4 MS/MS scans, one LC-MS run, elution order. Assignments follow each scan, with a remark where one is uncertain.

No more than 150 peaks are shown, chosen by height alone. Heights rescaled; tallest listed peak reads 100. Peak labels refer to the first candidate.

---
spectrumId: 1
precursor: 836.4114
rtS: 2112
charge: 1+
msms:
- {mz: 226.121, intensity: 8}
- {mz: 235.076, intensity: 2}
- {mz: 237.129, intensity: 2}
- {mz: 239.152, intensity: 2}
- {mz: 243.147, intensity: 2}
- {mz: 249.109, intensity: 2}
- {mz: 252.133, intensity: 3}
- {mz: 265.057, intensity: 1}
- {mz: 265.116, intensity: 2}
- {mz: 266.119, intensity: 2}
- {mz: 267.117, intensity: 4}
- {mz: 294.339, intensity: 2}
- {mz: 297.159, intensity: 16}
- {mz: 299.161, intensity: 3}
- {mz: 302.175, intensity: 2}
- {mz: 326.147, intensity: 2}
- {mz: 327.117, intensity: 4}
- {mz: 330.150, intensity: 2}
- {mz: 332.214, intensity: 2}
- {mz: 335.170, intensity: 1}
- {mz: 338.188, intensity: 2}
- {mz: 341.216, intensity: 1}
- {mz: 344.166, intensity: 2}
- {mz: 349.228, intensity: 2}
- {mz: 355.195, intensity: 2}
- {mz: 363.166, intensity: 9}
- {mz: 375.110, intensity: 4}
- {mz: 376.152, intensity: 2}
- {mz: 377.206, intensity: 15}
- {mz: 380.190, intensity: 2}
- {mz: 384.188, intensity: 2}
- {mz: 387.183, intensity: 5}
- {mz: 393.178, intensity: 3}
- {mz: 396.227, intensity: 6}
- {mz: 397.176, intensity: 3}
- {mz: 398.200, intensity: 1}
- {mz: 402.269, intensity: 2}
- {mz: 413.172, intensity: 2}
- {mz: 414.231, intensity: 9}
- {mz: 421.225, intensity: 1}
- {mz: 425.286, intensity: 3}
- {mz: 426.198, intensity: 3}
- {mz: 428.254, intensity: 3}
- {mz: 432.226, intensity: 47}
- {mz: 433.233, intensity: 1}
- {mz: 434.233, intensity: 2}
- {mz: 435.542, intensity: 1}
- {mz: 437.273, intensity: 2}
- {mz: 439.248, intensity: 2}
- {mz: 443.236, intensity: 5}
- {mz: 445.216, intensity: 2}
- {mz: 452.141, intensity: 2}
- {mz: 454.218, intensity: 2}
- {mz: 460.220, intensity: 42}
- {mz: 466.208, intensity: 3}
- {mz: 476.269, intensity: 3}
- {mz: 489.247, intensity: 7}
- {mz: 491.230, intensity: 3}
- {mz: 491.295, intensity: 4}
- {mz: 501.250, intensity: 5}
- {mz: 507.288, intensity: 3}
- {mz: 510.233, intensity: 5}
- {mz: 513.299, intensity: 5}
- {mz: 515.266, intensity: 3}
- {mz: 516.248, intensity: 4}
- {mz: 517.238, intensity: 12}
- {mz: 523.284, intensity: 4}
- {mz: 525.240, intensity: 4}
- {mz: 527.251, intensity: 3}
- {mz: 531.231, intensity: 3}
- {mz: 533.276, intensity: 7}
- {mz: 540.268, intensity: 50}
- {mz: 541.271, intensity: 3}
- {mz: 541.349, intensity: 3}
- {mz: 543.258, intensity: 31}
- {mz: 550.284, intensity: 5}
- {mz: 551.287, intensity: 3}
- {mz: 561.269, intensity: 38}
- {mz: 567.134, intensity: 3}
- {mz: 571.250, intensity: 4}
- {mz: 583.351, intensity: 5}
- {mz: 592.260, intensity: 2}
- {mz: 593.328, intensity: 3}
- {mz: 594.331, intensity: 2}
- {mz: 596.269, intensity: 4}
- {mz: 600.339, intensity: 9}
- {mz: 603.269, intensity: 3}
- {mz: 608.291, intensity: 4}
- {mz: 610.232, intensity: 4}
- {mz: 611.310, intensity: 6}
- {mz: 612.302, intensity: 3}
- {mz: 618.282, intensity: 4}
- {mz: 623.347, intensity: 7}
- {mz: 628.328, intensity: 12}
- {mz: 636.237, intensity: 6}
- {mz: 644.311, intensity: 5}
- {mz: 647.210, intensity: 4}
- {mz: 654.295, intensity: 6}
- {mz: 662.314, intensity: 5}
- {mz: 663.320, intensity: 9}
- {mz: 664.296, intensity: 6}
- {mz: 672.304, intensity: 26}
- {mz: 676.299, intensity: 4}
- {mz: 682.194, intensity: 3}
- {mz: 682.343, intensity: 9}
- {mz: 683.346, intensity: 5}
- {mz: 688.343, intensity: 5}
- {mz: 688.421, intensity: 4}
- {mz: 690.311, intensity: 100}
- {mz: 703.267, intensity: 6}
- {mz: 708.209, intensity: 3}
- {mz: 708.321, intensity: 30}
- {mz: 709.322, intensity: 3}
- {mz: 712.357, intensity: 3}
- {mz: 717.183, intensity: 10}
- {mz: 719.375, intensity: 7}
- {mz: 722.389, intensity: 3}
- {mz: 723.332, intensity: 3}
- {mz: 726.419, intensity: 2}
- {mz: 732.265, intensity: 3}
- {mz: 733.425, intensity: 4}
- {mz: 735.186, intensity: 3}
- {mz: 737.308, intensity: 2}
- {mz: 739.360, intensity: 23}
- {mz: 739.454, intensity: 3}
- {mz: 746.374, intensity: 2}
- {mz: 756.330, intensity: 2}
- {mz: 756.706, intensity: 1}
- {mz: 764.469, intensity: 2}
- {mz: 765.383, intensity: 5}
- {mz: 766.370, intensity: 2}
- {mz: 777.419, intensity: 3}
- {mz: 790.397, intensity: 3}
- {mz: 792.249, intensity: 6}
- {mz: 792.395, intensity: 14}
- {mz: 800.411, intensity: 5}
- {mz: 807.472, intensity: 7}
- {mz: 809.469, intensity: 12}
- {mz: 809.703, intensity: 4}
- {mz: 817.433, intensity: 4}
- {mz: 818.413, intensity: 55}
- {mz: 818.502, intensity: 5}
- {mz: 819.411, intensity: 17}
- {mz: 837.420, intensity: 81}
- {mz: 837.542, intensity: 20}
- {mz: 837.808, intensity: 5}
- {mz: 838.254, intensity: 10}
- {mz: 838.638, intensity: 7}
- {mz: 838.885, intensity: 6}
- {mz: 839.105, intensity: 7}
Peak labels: y3 at 377.206, y4 at 540.268, y5 at 611.310, y6 at 682.343, y7 at 739.360, b3 at 226.121, b4 at 297.159, b5 at 460.220, b6 at 561.269, b7 at 690.311, b6-H2O at 543.258, b7-H2O at 672.304, a5 at 432.226, a6 at 533.276, a7 at 662.314, precursor-H2O at 818.413, internal YT-CO at 237.129, internal YT at 265.116, internal GAAY at 363.166, a5 13C at 433.233, y4 13C at 541.271, y6 13C at 683.346, precursor-H2O 13C at 819.411
ID: PGAAYTEK
Match probability: 99%
Elemental formula: C37H57N9O13; Measured neutral mass: 835.404 Da

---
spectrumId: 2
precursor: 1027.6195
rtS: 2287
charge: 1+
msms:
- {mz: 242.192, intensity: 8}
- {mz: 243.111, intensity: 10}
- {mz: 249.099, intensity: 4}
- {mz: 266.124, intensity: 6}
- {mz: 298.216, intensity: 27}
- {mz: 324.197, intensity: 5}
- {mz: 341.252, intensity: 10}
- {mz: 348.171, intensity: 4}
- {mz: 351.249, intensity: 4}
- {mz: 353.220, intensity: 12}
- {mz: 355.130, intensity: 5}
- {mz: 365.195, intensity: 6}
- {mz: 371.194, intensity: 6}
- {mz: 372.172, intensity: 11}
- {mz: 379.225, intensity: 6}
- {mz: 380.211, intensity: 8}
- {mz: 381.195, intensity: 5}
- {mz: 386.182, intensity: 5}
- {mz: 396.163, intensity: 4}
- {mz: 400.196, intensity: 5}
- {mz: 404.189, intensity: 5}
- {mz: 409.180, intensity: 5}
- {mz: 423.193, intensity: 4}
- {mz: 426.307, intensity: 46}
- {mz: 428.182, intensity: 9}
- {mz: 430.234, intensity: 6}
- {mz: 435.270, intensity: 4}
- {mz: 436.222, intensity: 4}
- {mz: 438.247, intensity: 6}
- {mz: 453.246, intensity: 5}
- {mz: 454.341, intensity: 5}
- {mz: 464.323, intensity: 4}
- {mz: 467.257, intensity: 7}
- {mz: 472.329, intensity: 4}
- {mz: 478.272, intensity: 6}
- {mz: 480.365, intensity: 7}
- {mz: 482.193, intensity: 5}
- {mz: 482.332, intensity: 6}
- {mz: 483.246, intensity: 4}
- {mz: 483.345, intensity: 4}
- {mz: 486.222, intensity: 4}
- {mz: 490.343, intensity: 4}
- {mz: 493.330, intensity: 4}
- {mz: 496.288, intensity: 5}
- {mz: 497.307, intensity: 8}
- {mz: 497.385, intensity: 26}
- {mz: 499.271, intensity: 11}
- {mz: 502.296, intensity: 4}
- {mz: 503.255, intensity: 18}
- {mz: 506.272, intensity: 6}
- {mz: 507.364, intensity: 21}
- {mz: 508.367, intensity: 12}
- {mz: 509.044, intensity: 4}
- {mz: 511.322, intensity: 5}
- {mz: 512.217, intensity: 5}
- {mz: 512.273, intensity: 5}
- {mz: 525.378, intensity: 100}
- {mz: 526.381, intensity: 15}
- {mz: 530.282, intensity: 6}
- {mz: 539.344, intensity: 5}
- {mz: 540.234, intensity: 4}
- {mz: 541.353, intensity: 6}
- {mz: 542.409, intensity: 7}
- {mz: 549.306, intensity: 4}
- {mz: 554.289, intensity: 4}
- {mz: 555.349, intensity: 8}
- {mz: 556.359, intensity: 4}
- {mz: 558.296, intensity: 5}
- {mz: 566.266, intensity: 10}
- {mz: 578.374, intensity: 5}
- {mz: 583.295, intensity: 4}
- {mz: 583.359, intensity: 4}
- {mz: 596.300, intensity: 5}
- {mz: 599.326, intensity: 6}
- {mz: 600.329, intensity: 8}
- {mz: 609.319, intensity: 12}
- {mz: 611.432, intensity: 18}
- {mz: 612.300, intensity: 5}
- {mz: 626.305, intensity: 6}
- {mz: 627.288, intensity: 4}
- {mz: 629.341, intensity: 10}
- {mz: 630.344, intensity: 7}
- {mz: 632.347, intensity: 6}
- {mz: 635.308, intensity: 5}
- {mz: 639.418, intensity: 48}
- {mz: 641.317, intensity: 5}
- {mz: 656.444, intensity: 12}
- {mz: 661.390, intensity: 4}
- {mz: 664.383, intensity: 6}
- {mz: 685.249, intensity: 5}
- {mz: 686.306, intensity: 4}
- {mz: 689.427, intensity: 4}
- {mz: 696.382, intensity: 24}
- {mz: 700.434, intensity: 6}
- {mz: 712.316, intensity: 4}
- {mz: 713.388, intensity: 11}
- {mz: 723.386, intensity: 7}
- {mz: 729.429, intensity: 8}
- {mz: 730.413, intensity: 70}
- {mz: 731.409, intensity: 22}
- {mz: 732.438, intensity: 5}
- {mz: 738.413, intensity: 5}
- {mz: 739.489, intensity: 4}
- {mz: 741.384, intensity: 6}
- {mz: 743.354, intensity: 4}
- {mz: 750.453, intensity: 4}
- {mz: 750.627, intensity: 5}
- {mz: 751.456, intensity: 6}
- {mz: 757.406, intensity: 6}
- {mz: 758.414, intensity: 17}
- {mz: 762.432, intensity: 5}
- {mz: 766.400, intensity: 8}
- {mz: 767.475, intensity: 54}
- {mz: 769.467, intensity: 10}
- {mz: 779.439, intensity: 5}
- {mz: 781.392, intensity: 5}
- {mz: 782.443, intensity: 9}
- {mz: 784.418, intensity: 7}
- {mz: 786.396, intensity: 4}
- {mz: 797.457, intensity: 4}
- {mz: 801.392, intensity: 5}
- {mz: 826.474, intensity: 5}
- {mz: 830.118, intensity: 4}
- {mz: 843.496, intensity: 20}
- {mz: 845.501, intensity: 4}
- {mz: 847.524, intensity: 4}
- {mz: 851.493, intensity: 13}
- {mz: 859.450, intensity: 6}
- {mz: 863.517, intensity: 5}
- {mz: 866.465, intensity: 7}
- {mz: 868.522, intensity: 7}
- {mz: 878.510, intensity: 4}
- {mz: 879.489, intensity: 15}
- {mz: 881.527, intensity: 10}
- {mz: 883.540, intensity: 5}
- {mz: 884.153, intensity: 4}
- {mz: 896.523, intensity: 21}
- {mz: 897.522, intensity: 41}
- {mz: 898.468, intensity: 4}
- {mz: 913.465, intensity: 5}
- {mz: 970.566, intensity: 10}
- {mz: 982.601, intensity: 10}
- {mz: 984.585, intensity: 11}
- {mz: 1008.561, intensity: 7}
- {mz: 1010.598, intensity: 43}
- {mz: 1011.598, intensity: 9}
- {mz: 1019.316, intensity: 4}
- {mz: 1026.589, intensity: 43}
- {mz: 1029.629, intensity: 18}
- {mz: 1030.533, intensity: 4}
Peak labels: y4 at 503.255, y6 at 730.413, y7 at 843.496, b3 at 298.216, b4 at 426.307, b5 at 525.378, b6 at 639.418, b7 at 767.475, b8 at 896.523, y3-H2O at 371.194, y4-NH3 at 486.222, y6-NH3 at 713.388, y7-NH3 at 826.474, b5-H2O at 507.364, b7-NH3 at 750.453, b8-H2O at 878.510, b8-NH3 at 879.489, a5 at 497.385, a6 at 611.432, a7 at 739.489, a8 at 868.522, precursor-NH3 at 1010.598, internal LK at 242.192, internal NQ at 243.111, internal LKV at 341.252, internal LLKV at 454.341, b5-H2O 13C at 508.367, b5 13C at 526.381, y6 13C at 731.409, precursor-NH3 13C at 1011.598
ID: ALLKVNQEL
Match probability: 99%
Elemental formula: C46H82N12O14; Measured neutral mass: 1026.612 Da

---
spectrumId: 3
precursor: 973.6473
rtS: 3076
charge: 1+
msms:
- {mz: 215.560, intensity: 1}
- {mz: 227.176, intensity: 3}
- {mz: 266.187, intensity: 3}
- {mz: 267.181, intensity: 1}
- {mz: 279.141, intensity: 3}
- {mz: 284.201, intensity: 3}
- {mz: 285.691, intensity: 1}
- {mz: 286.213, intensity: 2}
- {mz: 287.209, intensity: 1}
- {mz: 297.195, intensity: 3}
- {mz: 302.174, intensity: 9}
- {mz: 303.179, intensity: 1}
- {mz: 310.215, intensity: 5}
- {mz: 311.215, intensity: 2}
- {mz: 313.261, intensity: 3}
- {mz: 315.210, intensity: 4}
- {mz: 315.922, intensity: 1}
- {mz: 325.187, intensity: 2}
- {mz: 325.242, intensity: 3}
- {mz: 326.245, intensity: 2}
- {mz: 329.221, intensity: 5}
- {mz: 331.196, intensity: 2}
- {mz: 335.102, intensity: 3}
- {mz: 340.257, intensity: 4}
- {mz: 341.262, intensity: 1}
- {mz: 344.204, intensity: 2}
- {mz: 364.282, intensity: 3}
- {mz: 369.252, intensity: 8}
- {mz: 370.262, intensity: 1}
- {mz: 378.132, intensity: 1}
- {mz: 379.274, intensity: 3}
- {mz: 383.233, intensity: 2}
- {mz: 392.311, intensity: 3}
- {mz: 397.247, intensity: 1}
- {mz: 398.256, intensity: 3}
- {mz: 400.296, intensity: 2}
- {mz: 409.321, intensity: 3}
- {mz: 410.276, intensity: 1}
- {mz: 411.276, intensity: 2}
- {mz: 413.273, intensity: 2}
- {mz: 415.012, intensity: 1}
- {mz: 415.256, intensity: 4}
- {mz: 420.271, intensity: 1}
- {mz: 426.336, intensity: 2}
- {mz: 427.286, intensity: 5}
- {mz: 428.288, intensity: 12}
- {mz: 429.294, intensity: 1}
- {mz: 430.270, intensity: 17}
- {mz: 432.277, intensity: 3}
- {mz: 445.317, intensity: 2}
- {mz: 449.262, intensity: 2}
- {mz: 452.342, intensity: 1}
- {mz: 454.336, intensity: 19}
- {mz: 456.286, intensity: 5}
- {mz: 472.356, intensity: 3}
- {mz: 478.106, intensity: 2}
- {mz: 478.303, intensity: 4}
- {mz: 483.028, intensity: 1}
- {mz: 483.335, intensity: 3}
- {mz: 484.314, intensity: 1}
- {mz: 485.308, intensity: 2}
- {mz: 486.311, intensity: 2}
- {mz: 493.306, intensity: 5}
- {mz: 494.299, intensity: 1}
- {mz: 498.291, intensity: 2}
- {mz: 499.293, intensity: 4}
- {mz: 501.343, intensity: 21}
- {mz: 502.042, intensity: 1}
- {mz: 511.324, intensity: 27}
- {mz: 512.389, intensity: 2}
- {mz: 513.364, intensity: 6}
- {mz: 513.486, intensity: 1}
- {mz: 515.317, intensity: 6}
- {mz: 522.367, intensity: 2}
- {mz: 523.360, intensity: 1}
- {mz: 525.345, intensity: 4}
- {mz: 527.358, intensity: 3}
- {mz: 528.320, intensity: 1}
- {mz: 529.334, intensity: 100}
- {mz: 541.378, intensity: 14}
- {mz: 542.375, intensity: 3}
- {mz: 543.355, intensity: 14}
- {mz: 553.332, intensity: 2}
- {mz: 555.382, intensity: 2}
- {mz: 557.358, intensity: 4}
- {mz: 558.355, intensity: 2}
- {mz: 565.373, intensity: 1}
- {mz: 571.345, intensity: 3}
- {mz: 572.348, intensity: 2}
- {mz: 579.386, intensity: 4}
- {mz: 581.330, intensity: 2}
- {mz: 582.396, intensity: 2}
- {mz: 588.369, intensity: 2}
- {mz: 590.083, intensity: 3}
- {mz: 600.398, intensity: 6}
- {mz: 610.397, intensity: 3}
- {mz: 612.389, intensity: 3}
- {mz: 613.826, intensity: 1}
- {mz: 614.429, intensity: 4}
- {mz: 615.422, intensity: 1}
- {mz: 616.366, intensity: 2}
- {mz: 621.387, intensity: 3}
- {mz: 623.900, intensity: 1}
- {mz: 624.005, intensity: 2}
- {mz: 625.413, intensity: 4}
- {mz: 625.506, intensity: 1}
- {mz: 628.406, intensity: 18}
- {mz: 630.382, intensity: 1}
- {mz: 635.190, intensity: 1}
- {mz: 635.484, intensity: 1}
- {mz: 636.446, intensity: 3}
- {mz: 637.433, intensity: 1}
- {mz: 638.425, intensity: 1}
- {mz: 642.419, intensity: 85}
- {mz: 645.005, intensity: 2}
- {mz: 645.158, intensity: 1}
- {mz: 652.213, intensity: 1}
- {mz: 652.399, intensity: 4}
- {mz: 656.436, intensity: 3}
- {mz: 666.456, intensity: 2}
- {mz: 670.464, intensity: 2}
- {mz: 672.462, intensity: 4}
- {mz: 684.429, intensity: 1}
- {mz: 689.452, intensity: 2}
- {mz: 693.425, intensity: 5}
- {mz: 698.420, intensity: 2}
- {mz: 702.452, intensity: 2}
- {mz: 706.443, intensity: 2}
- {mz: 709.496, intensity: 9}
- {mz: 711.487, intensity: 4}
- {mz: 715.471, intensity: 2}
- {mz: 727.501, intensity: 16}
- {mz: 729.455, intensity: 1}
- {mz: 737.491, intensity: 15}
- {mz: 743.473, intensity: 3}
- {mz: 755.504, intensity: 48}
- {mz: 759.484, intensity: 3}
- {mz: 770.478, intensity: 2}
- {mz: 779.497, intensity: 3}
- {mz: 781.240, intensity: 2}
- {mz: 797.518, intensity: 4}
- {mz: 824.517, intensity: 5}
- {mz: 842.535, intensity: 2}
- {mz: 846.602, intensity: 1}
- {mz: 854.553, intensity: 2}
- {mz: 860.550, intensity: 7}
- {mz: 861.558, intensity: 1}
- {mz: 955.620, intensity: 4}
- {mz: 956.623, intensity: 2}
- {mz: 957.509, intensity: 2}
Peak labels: y4 at 445.317, y6 at 672.462, y7 at 759.484, b3 at 302.174, b4 at 430.270, b5 at 529.334, b6 at 642.419, b7 at 755.504, b8 at 842.535, y4-H2O at 427.286, y8-H2O at 854.553, b5-H2O at 511.324, b6-NH3 at 625.413, b7-H2O at 737.491, b8-H2O at 824.517, a5 at 501.343, a6 at 614.429, a7 at 727.501, precursor-H2O at 955.620, internal LL at 227.176, internal VLL at 326.245, internal ISK at 329.221, internal VLLS at 413.273, internal ISKV at 428.288, internal KVLL at 454.336, b3 13C at 303.179, internal ISKV 13C at 429.294, a6 13C at 615.422, precursor-H2O 13C at 956.623
ID: TISKVLLSI
Match probability: 98%
Elemental formula: C45H84N10O13; Measured neutral mass: 972.640 Da

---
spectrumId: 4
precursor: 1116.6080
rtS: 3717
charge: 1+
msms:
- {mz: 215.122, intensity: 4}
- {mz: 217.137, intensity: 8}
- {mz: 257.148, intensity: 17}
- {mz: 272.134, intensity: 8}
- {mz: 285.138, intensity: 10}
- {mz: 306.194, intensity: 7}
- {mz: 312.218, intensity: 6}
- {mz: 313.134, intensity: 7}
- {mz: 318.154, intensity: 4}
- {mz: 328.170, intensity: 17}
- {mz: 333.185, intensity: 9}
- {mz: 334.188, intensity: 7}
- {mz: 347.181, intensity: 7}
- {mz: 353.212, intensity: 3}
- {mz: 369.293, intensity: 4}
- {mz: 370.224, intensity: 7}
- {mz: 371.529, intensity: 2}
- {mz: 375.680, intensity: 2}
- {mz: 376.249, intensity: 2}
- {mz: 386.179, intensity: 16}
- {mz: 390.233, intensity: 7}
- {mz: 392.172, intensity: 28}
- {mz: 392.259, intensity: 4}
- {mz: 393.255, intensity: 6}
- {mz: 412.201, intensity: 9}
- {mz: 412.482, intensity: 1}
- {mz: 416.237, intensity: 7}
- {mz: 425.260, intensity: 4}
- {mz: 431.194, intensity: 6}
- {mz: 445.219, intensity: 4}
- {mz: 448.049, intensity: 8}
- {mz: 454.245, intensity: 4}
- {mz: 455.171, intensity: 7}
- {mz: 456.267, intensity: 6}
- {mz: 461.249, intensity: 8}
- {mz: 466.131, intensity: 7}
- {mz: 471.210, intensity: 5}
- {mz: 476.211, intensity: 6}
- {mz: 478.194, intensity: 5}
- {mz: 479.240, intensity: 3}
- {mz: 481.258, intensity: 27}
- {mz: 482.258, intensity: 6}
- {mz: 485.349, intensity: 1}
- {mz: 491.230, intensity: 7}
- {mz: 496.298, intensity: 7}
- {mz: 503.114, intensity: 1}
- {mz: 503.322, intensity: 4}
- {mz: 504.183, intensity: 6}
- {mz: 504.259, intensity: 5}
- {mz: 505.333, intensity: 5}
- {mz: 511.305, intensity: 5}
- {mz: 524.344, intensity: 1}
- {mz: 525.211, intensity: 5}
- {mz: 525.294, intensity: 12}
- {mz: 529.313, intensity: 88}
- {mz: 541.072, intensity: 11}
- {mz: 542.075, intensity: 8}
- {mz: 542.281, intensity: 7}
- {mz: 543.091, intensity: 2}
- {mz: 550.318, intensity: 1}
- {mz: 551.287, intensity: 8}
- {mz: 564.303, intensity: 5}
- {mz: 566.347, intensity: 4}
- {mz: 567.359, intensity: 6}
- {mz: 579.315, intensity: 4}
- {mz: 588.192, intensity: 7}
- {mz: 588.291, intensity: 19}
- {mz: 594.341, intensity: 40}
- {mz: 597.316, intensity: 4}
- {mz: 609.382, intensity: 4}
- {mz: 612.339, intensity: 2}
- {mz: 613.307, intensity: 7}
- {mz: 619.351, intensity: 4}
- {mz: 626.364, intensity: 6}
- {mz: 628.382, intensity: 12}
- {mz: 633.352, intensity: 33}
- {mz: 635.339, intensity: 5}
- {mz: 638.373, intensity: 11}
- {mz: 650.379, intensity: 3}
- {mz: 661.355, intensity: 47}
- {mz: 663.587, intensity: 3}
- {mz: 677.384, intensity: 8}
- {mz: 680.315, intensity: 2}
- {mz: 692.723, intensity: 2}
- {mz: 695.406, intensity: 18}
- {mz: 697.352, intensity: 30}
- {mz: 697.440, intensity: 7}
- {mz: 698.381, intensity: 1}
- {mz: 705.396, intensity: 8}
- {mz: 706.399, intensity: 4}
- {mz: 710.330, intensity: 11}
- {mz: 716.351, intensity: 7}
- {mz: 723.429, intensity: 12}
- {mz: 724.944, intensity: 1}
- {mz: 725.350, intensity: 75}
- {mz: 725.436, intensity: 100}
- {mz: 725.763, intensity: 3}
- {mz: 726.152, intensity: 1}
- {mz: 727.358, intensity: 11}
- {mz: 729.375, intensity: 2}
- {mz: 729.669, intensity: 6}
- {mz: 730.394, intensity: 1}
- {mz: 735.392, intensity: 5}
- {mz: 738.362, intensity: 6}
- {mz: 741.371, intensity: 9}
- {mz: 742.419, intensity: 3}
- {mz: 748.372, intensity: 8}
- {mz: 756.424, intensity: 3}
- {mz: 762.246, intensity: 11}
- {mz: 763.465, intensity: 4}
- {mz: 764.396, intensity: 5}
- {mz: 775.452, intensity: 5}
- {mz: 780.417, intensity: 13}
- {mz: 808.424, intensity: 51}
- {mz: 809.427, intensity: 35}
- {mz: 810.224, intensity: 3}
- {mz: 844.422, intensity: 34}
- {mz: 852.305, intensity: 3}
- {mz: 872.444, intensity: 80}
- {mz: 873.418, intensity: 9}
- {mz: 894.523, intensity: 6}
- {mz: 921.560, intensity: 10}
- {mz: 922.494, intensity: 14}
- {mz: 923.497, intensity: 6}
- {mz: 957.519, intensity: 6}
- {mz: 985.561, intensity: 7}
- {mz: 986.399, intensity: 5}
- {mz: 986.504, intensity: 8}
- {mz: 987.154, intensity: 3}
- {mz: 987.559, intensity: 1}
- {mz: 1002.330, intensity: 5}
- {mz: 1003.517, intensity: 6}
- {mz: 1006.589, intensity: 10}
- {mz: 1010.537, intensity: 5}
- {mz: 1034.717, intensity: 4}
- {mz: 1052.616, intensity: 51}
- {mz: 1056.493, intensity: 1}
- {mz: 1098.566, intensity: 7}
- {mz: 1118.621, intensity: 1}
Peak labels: y3 at 392.259, y4 at 529.313, y5 at 628.382, y6 at 725.436, b3 at 392.172, b5 at 588.291, b6 at 725.350, y4-H2O at 511.305, b3-CH4SO at 328.170, b4-H2O at 471.210, b6-CH4SO at 661.355, b7-CH4SO at 808.424, a6 at 697.352, precursor-H2O at 1098.566, internal PVH at 334.188, internal PVHF at 481.258, internal PVHFL at 594.341, internal PVHF 13C at 482.258, b7-CH4SO 13C at 809.427
ID: M[Oxidation]LMPVHFLL
Match probability: 75%
Other candidates: MLM[Oxidation]PVHFLL (confidence 25%)
Same sequence; the site is what is uncertain.
Measured neutral mass: 1115.601 Da

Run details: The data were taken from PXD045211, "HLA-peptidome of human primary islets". Sample source (organism): Homo sapiens. Sample conditions: material: pancreatic islets; clinical group: non-diabetic donor; treatment: none (untreated); extract: HLA class I-bound peptides (W6/32 immunoprecipitation). The samples were not digested with a protease. Mass spectrometer used: timsTOF SCP.